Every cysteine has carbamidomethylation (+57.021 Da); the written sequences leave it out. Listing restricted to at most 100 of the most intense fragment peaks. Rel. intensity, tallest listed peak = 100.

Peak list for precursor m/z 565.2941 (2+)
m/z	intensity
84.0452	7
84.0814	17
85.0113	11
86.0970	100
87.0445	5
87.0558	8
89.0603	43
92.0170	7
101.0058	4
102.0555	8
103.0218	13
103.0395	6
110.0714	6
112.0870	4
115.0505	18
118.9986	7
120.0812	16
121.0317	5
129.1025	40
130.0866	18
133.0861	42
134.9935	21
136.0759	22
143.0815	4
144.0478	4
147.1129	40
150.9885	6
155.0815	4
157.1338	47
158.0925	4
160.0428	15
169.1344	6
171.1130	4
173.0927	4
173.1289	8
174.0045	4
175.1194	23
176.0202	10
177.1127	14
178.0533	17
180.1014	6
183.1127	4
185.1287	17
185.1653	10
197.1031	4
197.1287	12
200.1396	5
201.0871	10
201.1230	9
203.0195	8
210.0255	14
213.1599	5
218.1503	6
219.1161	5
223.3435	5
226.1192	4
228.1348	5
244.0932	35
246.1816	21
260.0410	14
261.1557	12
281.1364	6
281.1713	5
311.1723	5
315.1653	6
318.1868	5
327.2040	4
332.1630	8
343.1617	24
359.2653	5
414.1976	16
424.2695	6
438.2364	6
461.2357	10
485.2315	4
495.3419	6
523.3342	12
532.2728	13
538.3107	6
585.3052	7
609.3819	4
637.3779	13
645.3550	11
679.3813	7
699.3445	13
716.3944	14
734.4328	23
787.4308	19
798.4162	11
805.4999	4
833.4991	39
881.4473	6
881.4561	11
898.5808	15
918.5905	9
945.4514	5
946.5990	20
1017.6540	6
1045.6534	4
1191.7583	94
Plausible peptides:
1) (carb)-AEVAALAAENK | 85%
Elemental formula: C47H80N14O18
Calculated monoisotopic mass: 1128.5775 Da
Precursor error: -3.4 ppm
Residues whose order the peaks leave open: A8-E9
Peaks accounted for: imm. E-H2O (84.0452), imm. K-NH3 (84.0814), imm. L/I (86.0970), a1 (87.0558), imm. E (102.0555), b1 (115.0505), y1-H2O (129.1025), y1-NH3 (130.0866), y1 (147.1129), b2 (244.0932), y2 (261.1557), a3 (315.1653), AALA internal (327.2040), b3 (343.1617), b4 (414.1976), y4 (461.2357), b5 (485.2315), y5 (532.2728), y6 (645.3550), y7 (716.3944), y8 (787.4308)

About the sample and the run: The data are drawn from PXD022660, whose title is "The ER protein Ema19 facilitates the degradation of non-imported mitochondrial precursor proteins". The study covers Chlamydomonas reinhardtii and Saccharomyces cerevisiae. Yeast grown in full glucose medium, glass-bead lysis, GFP-Trap pull-down, on-bead trypsin digest, C18 stage tips; 30 cm C18 column, 90 min gradient, Q Exactive HF, data-dependent top15 HCD. Conditions of this sample: material: cell lysate; medium: full medium with 2% glucose; extract: GFP-Trap co-immunoprecipitation, on-bead tryptic digest. The digestion used trypsin. Tandem mass spectra were obtained on Q Exactive HF. Charge deconvolution was applied to those fragments whose charge was readable.